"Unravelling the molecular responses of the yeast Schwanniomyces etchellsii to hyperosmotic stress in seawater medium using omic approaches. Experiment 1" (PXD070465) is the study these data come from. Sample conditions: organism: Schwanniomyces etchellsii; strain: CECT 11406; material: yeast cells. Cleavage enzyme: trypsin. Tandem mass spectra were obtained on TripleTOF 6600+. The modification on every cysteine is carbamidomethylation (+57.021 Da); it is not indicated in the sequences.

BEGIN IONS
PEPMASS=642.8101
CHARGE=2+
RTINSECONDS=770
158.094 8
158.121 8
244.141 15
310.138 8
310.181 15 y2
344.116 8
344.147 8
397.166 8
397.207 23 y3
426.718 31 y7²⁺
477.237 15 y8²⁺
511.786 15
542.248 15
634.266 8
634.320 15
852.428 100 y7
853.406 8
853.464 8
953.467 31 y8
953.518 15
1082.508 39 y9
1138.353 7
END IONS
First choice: TTETPMQVSYK
Probability: 99%
Mods: none | Molecular formula: C55H89N13O20S | Intensity explained: 62% | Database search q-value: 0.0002 | Neutral mass: 1283.606 Da | Stretches of unproven order: P5-V8, Y10-K11